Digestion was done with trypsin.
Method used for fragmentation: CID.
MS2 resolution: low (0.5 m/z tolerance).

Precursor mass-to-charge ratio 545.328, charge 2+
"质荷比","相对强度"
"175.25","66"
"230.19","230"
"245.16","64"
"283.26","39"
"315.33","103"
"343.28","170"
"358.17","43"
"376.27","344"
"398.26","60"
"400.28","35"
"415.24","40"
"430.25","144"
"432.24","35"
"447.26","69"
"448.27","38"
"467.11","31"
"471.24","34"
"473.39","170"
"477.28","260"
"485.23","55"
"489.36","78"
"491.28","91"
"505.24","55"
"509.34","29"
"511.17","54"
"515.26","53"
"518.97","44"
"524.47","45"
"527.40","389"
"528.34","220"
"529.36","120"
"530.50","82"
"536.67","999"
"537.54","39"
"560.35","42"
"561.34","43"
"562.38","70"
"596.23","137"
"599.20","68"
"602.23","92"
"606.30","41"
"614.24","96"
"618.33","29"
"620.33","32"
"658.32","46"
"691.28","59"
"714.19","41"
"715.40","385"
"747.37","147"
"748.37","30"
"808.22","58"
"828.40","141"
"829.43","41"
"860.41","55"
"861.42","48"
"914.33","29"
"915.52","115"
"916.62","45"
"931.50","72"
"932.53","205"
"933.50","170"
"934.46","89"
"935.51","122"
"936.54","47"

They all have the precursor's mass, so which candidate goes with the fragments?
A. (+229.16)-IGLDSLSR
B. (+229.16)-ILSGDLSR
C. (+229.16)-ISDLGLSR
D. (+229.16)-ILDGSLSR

C, sequence (+229.16)-ISDLGLSR.

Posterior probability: 95%
Fragment assignments: 432.24 [y4+] | 747.37 [y7+] | 343.28 [b1+] | 430.25 [b2+] | 658.32 [b4+] | 715.40 [b5+] | 828.40 [b6+] | 915.52 [b7+] | 245.16 [y2-NH3+] | 358.17 [y3-NH3+] | 415.24 [y4-NH3+] | 315.33 [a1+] | 536.67 [prec-H2O++] | 748.37 [y7+ M+1] | 829.43 [b6+ M+1] | 916.62 [b7+ M+1]